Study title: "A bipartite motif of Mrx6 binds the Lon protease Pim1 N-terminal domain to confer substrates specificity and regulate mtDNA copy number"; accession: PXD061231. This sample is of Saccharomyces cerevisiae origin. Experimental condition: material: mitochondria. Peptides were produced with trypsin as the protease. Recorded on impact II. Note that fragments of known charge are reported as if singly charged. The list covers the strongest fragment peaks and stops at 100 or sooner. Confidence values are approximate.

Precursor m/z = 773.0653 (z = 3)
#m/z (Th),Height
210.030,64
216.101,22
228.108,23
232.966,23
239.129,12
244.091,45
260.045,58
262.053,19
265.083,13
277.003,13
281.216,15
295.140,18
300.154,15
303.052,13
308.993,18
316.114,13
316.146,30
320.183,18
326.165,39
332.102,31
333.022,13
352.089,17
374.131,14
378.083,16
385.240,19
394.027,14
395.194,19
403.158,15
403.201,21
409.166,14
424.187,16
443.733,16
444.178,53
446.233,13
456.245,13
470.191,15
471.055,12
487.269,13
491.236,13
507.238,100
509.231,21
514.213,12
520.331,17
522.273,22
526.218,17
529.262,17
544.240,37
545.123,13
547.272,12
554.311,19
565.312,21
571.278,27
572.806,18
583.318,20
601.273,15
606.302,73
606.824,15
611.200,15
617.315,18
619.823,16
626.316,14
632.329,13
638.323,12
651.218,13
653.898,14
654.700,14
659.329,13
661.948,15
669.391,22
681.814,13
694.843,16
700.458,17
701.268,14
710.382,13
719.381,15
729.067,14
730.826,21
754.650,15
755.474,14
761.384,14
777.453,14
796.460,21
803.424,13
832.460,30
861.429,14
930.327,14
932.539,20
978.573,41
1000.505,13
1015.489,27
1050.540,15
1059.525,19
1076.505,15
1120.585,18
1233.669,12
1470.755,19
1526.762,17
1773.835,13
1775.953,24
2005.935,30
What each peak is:
mz,ion
444.18,b4
487.27,y8^2
526.22,b5-NH3
632.33,y5
638.32,b6-H2O
710.38,y11^2
761.38,y6
1050.54,y18-NH3^2
1120.59,y9
1233.67,y10
Match: AENEVLGQGWLFLVENNEKK (90%)
Theoretical neutral mass: 2316.1750 Da; Precursor error: -0.4 ppm; Bond coverage: 7 of 19; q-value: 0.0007; Taxon: Saccharomyces cerevisiae; Measured neutral mass: 2316.174 Da